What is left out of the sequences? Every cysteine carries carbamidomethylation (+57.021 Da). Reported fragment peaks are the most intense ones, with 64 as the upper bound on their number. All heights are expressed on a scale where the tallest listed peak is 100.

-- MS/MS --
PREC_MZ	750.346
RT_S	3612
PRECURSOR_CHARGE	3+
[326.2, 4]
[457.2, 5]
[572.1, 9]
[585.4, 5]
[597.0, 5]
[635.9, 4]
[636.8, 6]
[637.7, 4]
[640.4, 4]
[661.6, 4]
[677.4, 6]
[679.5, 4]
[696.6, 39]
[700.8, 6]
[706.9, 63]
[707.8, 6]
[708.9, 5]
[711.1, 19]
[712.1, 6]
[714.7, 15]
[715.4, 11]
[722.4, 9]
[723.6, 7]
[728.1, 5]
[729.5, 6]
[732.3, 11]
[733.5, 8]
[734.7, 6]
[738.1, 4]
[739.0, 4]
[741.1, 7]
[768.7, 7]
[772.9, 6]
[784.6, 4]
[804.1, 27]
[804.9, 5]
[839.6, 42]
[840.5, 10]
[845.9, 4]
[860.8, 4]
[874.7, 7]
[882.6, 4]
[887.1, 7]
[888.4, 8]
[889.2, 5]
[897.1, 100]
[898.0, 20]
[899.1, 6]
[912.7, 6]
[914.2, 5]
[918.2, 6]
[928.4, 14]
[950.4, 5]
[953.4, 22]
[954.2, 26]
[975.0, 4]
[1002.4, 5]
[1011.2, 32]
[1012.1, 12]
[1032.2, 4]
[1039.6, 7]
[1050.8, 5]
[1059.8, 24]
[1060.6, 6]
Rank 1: MPDLN[Deamidated]AADVEAAMRMVEGTAR
Chance of being right: 0.95
PTMs: deamidation on N5
Elemental formula: C91H153N27O33S3
Theoretical neutral mass: 2248.0286 Da
Explained intensity: 49%
Cleavages seen: 9 of 20
Source protein: Large ribosomal subunit protein uL11 (rplK, Q06796)
Location: 113-133
Neutral mass: 2248.016 Da
Ion assignments:
m/z 457.2: b4+
m/z 572.1: b5+
m/z 597.0: y11++
m/z 706.9: y20+++
m/z 711.1: y13++
m/z 804.1: y15++
m/z 839.6: y16++
m/z 897.1: y17++
m/z 928.4: b9+
m/z 953.4: y18++
m/z 1011.2: y19++
m/z 1059.8: y20++

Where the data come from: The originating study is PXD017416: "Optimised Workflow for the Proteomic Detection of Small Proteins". Taxonomy: Bacillus subtilis subsp. subtilis str. 168. Cells sonicated; optional small-protein enrichment on 8.5 nm pore styrene-divinylbenzene resin; TCEP/iodoacetamide; digestion with trypsin, Lys-C or Arg-C (RapiGest in main experiment); C18 tips; nanoLC C18 20 cm; top20 CID on Orbitrap Elite or top10 HCD on Q Exactive. Sample conditions: strain: 168 trp+; material: cells (intracellular proteins); extract: Lys-C digest; method: LTQ Orbitrap Elite, CID. Cleavage enzyme: trypsin. Fragmentation method: CID. Fragment masses are of low resolution, good to about 0.5 m/z.